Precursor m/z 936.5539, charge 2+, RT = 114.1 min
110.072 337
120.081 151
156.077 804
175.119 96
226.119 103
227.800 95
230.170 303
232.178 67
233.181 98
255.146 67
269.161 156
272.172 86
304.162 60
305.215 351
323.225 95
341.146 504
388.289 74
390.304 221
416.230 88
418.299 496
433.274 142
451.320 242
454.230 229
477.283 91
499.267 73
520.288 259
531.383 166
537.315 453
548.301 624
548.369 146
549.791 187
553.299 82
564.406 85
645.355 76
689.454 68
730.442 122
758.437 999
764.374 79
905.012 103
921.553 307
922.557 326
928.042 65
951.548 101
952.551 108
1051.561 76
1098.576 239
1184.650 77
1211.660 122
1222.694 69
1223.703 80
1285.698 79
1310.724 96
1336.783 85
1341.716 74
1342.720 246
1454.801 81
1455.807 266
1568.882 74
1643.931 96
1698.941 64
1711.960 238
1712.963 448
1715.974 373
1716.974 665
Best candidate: (+304.21)-LLGTFDLTGIPPAPR
Estimated confidence: firm, 99%
Other candidates: none in contention
Error: +4.9 ppm
Matched intensity: 28%
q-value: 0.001
Protein's organism: Homo sapiens
Measured neutral mass: 1871.093 Da
Peptide ends: one end was not made by the enzyme
Residues the ladder does not order: G3-T4, F5-D6, L7-G9, P11-A13
Peak labels: [(175.119, "y1"), (272.172, "y2"), (537.315, "y5"), (921.553, "y9"), (1341.716, "y13"), (1454.801, "y14"), (418.299, "b1"), (531.383, "b2"), (689.454, "b4"), (951.548, "b6"), (1222.694, "b9"), (255.146, "y2-NH3"), (520.288, "y5-NH3"), (390.304, "a1"), (928.042, "parent-NH3^2+"), (120.081, "imm F"), (305.215, "cleaved tag"), (922.557, "y9 iso1"), (952.551, "b6 iso1"), (1223.703, "b9 iso1")]

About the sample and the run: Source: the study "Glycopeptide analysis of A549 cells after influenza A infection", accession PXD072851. Sample details: organism: Homo sapiens; influenza A virus; strain: A549; material: cells; fraction: F13. The peptides come from proteins digested with trypsin. Acquired with HCD fragmentation.